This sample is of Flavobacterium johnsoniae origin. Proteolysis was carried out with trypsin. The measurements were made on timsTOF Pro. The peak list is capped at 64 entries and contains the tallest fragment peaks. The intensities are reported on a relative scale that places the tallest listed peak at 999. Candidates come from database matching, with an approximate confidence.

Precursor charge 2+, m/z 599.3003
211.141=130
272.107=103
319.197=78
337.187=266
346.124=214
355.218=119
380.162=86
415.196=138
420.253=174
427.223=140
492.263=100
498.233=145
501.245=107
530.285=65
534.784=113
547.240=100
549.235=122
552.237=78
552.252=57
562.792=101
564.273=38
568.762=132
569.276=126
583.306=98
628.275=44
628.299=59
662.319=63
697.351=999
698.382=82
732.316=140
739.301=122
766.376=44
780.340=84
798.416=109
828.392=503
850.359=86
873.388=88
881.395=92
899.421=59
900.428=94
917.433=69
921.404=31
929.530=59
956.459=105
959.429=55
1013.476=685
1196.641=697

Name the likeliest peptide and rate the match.
1. ALGGAMGGYTTAK (prob. 99%)

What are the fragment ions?
319.197 y3, 420.253 y4, 583.306 y5, 697.351 y7, 828.392 y8, 899.421 y9, 956.459 y10, 1013.476 y11, 501.245 b6, 498.233 y11-H2O(2+)

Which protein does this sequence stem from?
2-amino-3-ketobutyrate coenzyme A ligase (kbl, A0A1J7CCG9), residues 245 to 257.